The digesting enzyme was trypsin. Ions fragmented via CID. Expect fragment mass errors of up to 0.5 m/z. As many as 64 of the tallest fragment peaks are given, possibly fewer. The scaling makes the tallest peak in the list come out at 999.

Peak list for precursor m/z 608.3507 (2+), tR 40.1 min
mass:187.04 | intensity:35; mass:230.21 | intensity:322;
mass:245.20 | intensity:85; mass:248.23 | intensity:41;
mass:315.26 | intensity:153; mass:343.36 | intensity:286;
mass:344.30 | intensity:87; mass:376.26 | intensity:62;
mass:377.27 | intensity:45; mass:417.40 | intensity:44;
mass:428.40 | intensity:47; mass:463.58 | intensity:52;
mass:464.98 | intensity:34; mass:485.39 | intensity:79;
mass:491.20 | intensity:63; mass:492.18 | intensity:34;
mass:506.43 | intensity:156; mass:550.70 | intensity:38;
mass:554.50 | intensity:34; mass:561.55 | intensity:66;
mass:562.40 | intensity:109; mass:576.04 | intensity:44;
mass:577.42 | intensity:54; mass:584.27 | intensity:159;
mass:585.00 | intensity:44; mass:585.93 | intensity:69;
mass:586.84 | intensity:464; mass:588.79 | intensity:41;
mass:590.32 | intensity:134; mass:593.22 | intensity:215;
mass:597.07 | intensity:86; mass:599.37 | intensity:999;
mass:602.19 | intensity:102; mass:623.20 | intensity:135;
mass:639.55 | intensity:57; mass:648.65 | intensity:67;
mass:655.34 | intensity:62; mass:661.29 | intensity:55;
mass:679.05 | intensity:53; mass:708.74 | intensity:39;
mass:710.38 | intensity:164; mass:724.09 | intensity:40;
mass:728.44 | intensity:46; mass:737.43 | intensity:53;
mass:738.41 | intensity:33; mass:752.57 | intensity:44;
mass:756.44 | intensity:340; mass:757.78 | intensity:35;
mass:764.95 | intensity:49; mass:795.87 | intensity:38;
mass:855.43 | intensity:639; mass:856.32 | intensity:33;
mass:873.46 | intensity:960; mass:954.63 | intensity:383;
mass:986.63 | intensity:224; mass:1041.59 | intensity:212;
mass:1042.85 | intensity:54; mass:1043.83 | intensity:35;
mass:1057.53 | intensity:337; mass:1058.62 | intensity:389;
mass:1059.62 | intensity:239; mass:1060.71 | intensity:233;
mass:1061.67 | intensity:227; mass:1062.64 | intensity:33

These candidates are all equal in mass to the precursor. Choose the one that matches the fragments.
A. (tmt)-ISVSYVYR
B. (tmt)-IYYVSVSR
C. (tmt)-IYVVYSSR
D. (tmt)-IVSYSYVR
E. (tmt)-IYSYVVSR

It is E, (tmt)-IYSYVVSR.

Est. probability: 99%
Peak annotations:
245.20 → y2-NH3+
315.26 → a1+
343.36 → b1+
506.43 → b2+
593.22 → b3+
599.37 → prec-H2O++
623.20 → y5+
710.38 → y6+
728.44 → a4+
756.44 → b4+
855.43 → b5+
856.32 → b5+ 13C
873.46 → y7+
954.63 → b6+
1041.59 → b7+